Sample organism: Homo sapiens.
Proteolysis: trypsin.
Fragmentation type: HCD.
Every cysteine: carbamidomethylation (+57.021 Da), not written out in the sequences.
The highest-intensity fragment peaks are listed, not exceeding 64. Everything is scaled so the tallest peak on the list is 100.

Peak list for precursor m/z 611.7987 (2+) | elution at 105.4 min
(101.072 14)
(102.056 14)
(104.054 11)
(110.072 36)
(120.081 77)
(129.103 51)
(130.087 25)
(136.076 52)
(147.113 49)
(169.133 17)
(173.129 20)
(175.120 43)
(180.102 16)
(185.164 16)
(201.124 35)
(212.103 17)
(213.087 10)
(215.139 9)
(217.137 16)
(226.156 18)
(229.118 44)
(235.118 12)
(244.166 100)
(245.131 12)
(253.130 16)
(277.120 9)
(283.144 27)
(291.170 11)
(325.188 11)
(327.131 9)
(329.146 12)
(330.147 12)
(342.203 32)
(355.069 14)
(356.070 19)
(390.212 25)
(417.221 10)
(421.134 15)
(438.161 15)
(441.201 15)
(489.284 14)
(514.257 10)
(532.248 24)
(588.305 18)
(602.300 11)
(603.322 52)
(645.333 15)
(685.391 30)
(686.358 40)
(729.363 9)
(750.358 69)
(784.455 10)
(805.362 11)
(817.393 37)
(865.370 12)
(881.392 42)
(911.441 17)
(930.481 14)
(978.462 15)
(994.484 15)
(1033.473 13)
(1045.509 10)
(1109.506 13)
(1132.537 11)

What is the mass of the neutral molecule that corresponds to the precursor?
From (m/z − 1.00728) × 2 we get 1221.583 Da.

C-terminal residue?
It is arginine (R).

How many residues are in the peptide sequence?
It has 10 residues.

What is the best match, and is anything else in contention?
LDLMM(ox)NVNTR
P(correct): 99%

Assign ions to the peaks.
m/z 104.054: Imm-M
m/z 175.120: y1
m/z 201.124: a2
m/z 229.118: b2
m/z 342.203: b3
m/z 390.212: y3
m/z 441.201: y7^2
m/z 489.284: y4
m/z 603.322: y5
m/z 686.358: y6-CH4SO
m/z 750.358: y6
m/z 881.392: y7
m/z 930.481: y8-CH4SO
m/z 994.484: y8
m/z 1045.509: y9-CH4SO
m/z 1109.506: y9

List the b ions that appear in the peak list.
b2 and b3.

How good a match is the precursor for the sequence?
Calculation gives m/z 611.7996, hence an error of -1.4 ppm.

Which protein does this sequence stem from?
Hydroxysteroid dehydrogenase-like protein 2 (HSDL2, Q6YN16), residues 118 to 127.